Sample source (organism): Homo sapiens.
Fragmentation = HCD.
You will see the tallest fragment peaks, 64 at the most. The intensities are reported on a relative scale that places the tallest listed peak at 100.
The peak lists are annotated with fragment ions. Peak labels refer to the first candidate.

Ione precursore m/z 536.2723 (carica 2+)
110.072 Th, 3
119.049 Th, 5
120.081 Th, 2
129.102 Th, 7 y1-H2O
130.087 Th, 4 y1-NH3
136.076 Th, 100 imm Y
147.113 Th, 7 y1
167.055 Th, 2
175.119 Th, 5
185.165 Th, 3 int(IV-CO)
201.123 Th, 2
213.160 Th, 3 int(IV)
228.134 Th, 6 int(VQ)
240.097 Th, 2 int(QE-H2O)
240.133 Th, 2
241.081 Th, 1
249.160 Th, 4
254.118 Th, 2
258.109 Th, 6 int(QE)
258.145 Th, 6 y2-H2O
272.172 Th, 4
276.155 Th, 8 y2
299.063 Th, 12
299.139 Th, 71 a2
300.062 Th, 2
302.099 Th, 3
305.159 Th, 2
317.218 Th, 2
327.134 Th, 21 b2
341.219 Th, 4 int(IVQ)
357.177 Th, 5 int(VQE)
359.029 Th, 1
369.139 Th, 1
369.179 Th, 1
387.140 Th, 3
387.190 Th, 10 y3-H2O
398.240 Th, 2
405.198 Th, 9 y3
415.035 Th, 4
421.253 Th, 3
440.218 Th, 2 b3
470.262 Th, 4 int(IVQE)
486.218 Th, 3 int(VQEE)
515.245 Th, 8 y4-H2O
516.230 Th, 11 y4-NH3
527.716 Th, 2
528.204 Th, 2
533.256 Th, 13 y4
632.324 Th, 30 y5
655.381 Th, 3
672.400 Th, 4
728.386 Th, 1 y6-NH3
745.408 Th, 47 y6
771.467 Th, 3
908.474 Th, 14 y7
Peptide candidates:
1. YYIVQEEK	0.99
PTMs: none; Monoisotopic mass: 1070.5284 Da; Protein's organism: Homo sapiens